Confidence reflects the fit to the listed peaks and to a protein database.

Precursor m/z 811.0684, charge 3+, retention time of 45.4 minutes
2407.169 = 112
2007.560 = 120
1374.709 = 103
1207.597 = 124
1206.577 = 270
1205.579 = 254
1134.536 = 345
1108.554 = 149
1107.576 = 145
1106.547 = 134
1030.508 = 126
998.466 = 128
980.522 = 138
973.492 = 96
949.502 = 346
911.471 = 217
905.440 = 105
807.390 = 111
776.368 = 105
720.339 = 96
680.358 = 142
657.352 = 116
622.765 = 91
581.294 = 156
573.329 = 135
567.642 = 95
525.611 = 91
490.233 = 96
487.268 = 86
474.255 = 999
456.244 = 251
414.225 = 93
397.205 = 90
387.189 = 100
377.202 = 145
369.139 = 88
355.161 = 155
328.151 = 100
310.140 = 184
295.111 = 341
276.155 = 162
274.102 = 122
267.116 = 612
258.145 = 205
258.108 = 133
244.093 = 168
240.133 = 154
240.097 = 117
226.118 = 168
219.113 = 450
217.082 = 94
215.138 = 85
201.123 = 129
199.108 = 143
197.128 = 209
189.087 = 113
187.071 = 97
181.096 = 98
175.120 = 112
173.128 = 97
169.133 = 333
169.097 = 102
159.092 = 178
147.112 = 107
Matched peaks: 147.112 (y1 +K); 276.155 (y2 +E); 377.202 (y3 +T); 474.255 (y4 +P); 573.329 (y5 +V); 1030.508 (y9); 295.111 (b2 +YM); 807.390 (b6); 1134.536 (b9 +PTE); 1205.579 (b10 +A); 258.145 (y2-H2O); 456.244 (y4-H2O); 267.116 (a2); 1106.547 (a9); 310.140 (internal-PTE-H2O); 328.151 (internal-PTE); 397.205 (internal-EAPV); 414.225 (internal-WAR); 159.092 (imm(W)); 1206.577 (b10 isotope)
Plausible peptides: {"YMVWARPTEAPVAEQEVPTEK": 0.99}
Modifications: none; Precursor error: -2.3 ppm; Matched intensity: 44%; Bonds covered: 10 of 20; Protein match: Siderophore iron transporter mirB (MMYC01_206483, A0A175W461); Taxon: Madurella mycetomatis; Observed mass: 2430.183 Da; Order not shown by the fragments: Y1-M2, V3-R6, P7-E9, P11-V12, A13-E16

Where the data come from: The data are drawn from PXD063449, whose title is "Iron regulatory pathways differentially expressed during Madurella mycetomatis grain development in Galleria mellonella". The sample was sourced from Madurella mycetomatis. Recorded for this sample: strain: MM55; material: mycelia; treatment: iron limitation; time: 7 days; medium: iron-deplete yeast nitrogen base with glucose and glutamine, pH 6.5; extract: SDS lysate, FASP tryptic digest. Digestion of the proteins employed trypsin. Which instrument and fragmentation? Q Exactive and HCD.